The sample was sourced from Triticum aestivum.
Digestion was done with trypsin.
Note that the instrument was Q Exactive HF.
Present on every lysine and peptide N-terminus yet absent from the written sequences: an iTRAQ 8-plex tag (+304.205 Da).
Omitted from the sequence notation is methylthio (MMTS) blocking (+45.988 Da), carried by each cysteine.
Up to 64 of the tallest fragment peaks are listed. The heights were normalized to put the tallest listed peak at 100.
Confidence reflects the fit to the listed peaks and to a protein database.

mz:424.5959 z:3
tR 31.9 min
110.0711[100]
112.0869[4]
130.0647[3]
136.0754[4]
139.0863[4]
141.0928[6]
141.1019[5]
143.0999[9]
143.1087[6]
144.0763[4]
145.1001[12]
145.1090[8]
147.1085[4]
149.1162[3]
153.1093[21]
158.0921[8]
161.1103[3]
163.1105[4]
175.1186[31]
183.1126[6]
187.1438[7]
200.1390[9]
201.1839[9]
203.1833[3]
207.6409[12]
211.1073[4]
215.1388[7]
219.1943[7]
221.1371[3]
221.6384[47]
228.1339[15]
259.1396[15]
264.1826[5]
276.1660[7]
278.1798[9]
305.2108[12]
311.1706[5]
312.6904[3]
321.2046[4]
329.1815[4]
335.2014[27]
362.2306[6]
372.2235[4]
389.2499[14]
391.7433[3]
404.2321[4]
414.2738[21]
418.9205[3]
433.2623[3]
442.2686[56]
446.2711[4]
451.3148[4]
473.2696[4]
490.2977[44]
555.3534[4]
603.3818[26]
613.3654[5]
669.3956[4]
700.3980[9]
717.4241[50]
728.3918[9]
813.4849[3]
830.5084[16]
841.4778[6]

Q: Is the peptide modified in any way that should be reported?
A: No reportable modification.

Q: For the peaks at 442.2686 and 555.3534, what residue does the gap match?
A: gap=113.0848; residue=leucine or isoleucine (L/I); residue mass=113.0841

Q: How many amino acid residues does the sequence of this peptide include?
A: Residue count: 8.

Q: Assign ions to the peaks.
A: {"110.0711": "immonium H", "112.0869": "immonium R-NH3", "158.0921": "y1-NH3", "175.1186": "y1", "187.1438": "internal-IT-CO", "200.1390": "internal-LN-CO", "215.1388": "internal-IT", "221.6384": "b1(2+)", "228.1339": "internal-LN", "259.1396": "y2-NH3", "276.1660": "y2", "278.1798": "b2(2+)", "305.2108": "intact tag", "311.1706": "internal-NIT-H2O", "329.1815": "internal-NIT", "335.2014": "b3(2+)", "372.2235": "y3-NH3", "389.2499": "y3", "391.7433": "b4(2+)", "414.2738": "a1", "418.9205": "p-NH3(3+)", "433.2623": "b5-H2O(2+)", "442.2686": "b1", "473.2696": "y4-NH3", "490.2977": "y4", "555.3534": "b2", "603.3818": "y5", "669.3956": "b3", "700.3980": "y6-NH3", "717.4241": "y6", "813.4849": "y7-NH3", "830.5084": "y7"}

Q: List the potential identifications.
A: HLNITLTR (confident)

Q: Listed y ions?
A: y1, y2, y3, y4, y5, y6 and y7.

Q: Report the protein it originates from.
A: Heat shock 70 kDa protein, mitochondrial (LOC123070845, A0A9R1JV72), residues 340 to 347; number of other genes with the same peptide: 9.